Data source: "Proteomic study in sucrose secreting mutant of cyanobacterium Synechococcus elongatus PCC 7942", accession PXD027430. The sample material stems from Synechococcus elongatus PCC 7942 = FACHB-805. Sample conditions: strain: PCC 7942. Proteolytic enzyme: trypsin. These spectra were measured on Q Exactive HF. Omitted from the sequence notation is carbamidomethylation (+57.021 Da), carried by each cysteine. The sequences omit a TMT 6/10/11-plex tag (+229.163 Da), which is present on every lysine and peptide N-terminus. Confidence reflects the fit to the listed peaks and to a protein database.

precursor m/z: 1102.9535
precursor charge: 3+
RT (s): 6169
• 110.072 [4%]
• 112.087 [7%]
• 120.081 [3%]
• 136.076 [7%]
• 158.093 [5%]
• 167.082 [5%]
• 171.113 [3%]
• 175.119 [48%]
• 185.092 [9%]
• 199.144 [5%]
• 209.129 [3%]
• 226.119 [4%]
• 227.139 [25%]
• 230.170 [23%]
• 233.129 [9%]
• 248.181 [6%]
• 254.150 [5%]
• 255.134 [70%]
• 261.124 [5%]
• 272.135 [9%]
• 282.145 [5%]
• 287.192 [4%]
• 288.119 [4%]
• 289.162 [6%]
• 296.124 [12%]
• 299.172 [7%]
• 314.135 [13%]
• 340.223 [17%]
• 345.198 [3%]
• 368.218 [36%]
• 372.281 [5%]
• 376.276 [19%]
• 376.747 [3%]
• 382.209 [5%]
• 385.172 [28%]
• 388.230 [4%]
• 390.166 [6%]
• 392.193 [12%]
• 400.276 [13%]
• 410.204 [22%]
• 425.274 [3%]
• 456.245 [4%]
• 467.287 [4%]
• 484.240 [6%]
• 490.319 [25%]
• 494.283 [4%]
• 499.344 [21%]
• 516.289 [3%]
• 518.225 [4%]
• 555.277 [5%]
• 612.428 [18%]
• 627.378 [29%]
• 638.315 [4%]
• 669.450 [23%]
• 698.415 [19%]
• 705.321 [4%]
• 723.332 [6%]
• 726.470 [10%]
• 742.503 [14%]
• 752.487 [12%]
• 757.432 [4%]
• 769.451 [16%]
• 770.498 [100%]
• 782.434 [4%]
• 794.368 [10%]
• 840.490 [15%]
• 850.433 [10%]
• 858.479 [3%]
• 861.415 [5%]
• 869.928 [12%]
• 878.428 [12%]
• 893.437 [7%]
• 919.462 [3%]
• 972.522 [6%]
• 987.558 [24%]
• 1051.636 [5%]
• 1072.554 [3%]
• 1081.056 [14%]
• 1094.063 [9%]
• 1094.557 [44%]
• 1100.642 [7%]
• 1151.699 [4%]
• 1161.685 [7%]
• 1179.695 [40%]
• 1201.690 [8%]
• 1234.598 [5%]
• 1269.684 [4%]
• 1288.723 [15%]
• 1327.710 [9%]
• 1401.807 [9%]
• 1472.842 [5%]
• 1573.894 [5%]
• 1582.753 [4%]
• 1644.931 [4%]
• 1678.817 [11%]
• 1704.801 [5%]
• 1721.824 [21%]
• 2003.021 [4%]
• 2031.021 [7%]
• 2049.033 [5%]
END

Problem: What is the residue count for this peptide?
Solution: 29 residues.

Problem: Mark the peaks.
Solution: y1 at 376.28, y2 at 490.32, y3 at 627.38, y4 at 698.42, y5 at 769.45, y6 at 840.49, y7 at 987.56, y7++ at 494.28, y8 at 1100.64, y9 at 1201.69, y10 at 1288.72, y11 at 1401.81, y12 at 1472.84, y13 at 1573.89, y14 at 1644.93, b1 at 287.19, b2 at 400.28, b3 at 499.34, b4 at 612.43, b5 at 669.45, b6 at 770.50, b9 at 1051.64, b10 at 1179.70, b6-H2O at 752.49, b10-H2O at 1161.69, a2 at 372.28, a6 at 742.50, a10 at 1151.70, int PPS at 282.15, int SEA at 288.12, int PSE-H2O at 296.12, int PSE at 314.14, int PSEA at 385.17, int PPSQ at 410.20, int PSEAV at 484.24, int PSEAVA at 555.28, Imm-H at 110.07, Imm-F at 120.08, whole tag at 230.17

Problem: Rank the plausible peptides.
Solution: GIVLGTPPSQPSEAVATALSTIFAAAHNK
ID confidence: 99%
Not ruled out: nothing close

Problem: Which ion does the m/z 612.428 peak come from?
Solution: At m/z 612.428 the ion is b4, which denotes the first 4 residues (GIVL), charge 1+.

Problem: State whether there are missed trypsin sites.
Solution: None.

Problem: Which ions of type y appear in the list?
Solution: y1, y2, y3, y4, y5, y6, y7, y8, y9, y10, y11, y12, y13 and y14.